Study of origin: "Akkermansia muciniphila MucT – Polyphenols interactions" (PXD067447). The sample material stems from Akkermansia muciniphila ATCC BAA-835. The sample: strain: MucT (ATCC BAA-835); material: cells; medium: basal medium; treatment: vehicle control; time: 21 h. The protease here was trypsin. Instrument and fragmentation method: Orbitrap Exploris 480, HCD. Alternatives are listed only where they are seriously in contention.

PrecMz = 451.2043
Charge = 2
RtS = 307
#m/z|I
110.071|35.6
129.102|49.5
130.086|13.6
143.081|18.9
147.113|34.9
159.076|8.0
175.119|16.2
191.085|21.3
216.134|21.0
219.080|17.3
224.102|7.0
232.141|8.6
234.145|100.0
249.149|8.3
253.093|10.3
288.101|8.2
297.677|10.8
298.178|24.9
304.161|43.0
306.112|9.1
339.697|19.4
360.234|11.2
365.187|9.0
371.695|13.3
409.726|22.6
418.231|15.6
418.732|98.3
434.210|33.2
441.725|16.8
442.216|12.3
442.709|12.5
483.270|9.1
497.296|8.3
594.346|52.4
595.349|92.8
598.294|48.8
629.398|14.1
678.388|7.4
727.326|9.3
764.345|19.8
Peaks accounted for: 110.07 Imm-H, 129.10 y1-H2O+, 130.09 y1-NH3+, 147.11 y1+, 253.09 b2+, 764.35 y7+
Peptide call: HDENSTAK
Confidence in the match: toss-up